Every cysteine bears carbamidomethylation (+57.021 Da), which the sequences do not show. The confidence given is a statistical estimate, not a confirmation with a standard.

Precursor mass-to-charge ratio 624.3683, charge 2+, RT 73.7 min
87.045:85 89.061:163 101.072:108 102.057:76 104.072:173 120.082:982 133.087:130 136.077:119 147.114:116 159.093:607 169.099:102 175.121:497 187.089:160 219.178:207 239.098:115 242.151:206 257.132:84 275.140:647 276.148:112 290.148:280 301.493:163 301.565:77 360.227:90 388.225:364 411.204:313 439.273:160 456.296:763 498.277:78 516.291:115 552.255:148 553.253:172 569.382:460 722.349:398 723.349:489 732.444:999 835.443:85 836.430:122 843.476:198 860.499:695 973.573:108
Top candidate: (fo)-VFLQYLPAIR, probable
Modified residues: formylation on the N-terminus
Precursor error: +11.7 ppm
Backbone bonds with an ion: 6 of 9
Protein match: Guanine nucleotide-binding protein subunit alpha-13 (GNA13, Q14344)
Residues: 141-150
Organism: Homo sapiens
Measured neutral mass: 1246.722 Da
Identified fragments: imm. Q 101.072, imm. F 120.082, imm. Y 136.077, int. PA 169.099, y1 175.121, int. LQ 242.151, b2-H2O 257.132, b2 275.140, a3 360.227, b3 388.225, y4-NH3 439.273, y4 456.296, b4-H2O 498.277, b4 516.291, y5 569.382, y6 732.444, y7-NH3 843.476, y7 860.499, y8 973.573

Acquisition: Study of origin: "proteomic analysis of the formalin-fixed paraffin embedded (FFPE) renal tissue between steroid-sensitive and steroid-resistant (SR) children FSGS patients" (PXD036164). The sample was prepared from Homo sapiens. The sample: material: kidney biopsy, formalin-fixed paraffin-embedded; clinical group: focal segmental glomerulosclerosis (children). Digested with trypsin. Peptides were fragmented with HCD and the spectra were recorded on Q Exactive HF.